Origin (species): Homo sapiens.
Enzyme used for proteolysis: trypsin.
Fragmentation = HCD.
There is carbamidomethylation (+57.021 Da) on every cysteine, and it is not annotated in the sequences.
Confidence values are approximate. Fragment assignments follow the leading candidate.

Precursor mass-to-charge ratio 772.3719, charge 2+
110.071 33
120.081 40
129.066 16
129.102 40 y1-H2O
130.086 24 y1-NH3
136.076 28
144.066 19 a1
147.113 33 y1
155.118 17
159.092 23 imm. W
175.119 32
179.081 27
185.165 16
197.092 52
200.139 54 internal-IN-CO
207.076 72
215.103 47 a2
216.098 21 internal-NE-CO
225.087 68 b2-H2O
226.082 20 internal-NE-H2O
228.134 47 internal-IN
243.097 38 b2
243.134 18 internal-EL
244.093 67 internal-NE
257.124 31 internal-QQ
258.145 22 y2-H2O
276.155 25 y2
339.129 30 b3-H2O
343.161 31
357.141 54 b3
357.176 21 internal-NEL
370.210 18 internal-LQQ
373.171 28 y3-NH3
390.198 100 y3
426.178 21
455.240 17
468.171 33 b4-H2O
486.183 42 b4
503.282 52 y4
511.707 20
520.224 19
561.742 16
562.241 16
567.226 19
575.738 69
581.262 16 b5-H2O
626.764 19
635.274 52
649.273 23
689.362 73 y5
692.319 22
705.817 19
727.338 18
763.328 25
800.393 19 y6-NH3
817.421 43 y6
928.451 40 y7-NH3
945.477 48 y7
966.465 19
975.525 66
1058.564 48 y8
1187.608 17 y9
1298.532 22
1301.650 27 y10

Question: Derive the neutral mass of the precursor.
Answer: In daltons, 1542.729, from (m/z − 1.00728) × 2.

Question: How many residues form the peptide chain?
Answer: It contains 12 residues.

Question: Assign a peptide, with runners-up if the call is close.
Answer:
- [Acetyl]-EANELQQWINEK (very high)

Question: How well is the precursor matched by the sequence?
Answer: Error in ppm: -1.4 (calculated m/z 772.3730).

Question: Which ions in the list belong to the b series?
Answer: b2, b3 and b4.